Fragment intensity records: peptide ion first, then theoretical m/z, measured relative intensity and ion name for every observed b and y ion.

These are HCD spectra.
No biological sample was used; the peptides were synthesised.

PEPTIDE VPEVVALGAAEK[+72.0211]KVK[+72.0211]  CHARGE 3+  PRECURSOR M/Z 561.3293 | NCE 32
110.071 383 y_1++
197.128 94 b_2
219.134 999 y_1
318.202 187 y_2
323.710 17 y_4++
326.171 118 b_3
388.232 168 y_5++
423.750 113 y_6++
425.239 309 b_4
446.297 257 y_3
459.269 183 y_7++
524.308 41 b_5
595.345 343 b_6
646.413 308 y_4
708.429 59 b_7
732.427 71 b_14++
743.430 213 y_13++
765.451 128 b_8
775.456 228 y_5
836.488 37 b_9
846.493 269 y_6
907.525 48 b_10
917.530 66 y_7
974.552 169 y_8
1236.683 6 b_12

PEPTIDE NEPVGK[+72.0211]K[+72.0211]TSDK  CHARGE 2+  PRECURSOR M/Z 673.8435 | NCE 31
147.113 207 y_1
244.093 540 b_2
262.140 120 y_2
341.146 167 b_3
349.172 100 y_3
440.214 36 b_4
450.219 162 y_4
497.235 7 b_5
503.774 60 y_8++
552.301 999 y_9++
650.336 129 y_5
850.452 91 y_6
897.468 6 b_7
907.473 684 y_7
1006.542 161 y_8
1103.594 534 y_9
1200.574 3 b_10

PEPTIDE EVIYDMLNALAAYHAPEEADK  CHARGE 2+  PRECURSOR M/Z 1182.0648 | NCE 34
147.113 79 y_1
229.118 530 b_2
262.140 72 y_2
333.177 72 y_3
342.202 232 b_3
462.219 106 y_4
620.293 157 b_5
688.315 999 y_6
693.338 30 y_13++
750.360 27 y_14++
751.333 111 b_6
759.352 487 y_7
864.417 37 b_7
896.411 318 y_8
1011.467 48 y_18++
1049.497 113 b_9
1059.474 198 y_9
1130.511 254 y_10
1201.548 341 y_11
1314.632 237 y_12
1385.670 177 y_13
1499.713 280 y_14
1612.797 122 y_15
1675.815 32 b_15
1743.837 54 y_16
1858.864 65 y_17

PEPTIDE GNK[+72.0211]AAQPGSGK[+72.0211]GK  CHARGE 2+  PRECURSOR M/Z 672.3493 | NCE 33
204.134 120 y_2
372.188 388 b_3
702.378 999 y_7
901.474 246 y_9
972.511 240 y_10

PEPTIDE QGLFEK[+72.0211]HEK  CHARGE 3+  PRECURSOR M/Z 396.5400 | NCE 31
147.113 393 y_1
186.087 54 b_2
207.111 95 y_3++
276.155 234 y_2
307.169 242 y_4++
371.690 307 y_5++
388.203 175 b_6++
413.214 221 y_3
445.224 999 y_6++
456.732 10 b_7++
501.766 118 y_7++
521.254 83 b_8++
530.277 211 y_8++
613.330 325 y_4
742.373 308 y_5
889.441 177 y_6

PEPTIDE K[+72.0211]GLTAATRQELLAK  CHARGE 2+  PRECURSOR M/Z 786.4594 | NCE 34
147.113 354 y_1
218.150 280 y_2
258.145 262 b_2
331.234 356 y_3
371.229 881 b_3
472.277 574 b_4
543.314 999 b_5
614.351 443 b_6

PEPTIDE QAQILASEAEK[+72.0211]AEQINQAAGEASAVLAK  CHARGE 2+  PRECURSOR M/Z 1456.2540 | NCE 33
147.113 380 y_1
200.103 429 b_2
218.150 437 y_2
328.162 999 b_3
331.234 547 y_3
430.302 181 y_4
441.246 371 b_4
501.340 355 y_5
588.372 289 y_6
625.367 342 b_6
659.409 485 y_7
845.473 545 y_9
916.510 472 y_10
987.547 290 y_11
1115.605 294 y_12
1229.648 430 y_13
1470.791 204 y_15

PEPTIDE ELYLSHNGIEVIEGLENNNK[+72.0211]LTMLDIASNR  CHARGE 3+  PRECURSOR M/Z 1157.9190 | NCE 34
175.119 215 y_1
243.134 193 b_2
289.162 104 y_2
376.194 331 y_3
406.197 49 b_3
429.211 68 b_7++
447.231 633 y_4
519.281 23 b_4
560.315 567 y_5
578.785 63 b_10++
606.313 31 b_5
628.320 52 b_11++
675.342 537 y_6
743.372 85 b_6
788.426 471 y_7
857.415 123 b_7
914.437 187 b_8
919.467 441 y_8
1020.514 999 y_9
1027.521 252 b_9
1133.598 728 y_10
1156.563 356 b_10
1255.632 372 b_11
1333.714 191 y_11
1368.716 154 b_12
1447.757 104 y_12
1497.758 140 b_13
1554.780 94 b_14
1561.800 77 y_13
1667.864 90 b_15
1675.843 87 y_14
1796.906 31 b_16
1804.886 33 y_15
1910.949 27 b_17

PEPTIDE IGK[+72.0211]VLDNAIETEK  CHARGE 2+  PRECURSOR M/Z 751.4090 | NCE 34
147.113 129 y_1
171.113 57 b_2
276.155 41 y_2
371.229 999 b_3
377.203 214 y_3
470.297 111 b_4
506.246 267 y_4
619.330 126 y_5
666.356 21 y_11++
690.367 71 y_6
804.410 175 y_7
883.488 22 b_8
919.437 357 y_8
1032.521 789 y_9
1131.589 494 y_10
1331.705 26 y_11
1388.727 103 y_12

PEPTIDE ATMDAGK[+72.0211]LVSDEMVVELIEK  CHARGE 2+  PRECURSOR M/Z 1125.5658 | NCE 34
147.113 322 y_1
173.092 359 b_2
276.155 481 y_2
389.239 499 y_3
419.159 402 b_4
490.197 190 b_5
502.324 679 y_4
547.218 148 b_6
631.366 724 y_5
730.435 712 y_6
747.334 258 b_7
829.503 118 y_7
860.418 105 b_8
960.543 106 y_8
1089.586 235 y_9
1204.613 296 y_10
1291.645 999 y_11
1390.713 655 y_12
1503.797 612 y_13
1703.914 98 y_14
1760.935 126 y_15

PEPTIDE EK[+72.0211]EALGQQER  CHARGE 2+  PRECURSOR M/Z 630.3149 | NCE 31
175.119 999 y_1
304.162 89 y_2
309.154 112 y_5++
330.166 178 b_2
365.696 14 y_6++
432.220 109 y_3
459.209 143 b_3
530.246 85 b_4
543.259 79 b_9++
560.279 65 y_4
617.300 708 y_5
730.384 292 y_6
801.421 359 y_7
930.464 349 y_8
1085.511 10 b_9